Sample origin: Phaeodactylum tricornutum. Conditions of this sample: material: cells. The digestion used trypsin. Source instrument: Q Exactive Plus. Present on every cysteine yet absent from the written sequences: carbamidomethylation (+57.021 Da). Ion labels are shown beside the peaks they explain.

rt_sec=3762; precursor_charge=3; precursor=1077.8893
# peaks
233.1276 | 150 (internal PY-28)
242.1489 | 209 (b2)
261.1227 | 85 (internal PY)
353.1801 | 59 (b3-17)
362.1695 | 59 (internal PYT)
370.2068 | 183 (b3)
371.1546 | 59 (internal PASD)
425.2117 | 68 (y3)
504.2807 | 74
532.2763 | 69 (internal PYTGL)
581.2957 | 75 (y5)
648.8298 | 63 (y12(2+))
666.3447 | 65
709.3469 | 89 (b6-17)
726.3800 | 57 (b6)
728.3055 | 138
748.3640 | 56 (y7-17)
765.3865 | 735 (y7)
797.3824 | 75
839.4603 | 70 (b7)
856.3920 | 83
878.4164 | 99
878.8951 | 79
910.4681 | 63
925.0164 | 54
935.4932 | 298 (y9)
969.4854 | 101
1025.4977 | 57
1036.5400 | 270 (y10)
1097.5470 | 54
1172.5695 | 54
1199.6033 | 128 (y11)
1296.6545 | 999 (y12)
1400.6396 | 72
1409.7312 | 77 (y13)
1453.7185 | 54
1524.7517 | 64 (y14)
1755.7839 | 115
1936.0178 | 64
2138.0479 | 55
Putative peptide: LQQIENLQKPASDLEDLPYTGLPSGVSYR (strong, 90%)
PTMs: none; Bond coverage: 13 of 28; Organism: Phaeodactylum tricornutum; Observed mass: 3230.646 Da; Order not shown by the fragments: L1-Q2, I4-N6, Q8-E15, G21-L22, P23-S24, G25-V26, S27-R29
Further peaks fit a co-eluting peptide: TALDPEENNFDLMYEQVK (2+), giving y5 666.3447, y6 797.3824, y7 910.4681, y8 1025.4977, y9 1172.5695, y11 1400.6396, y14 1755.7839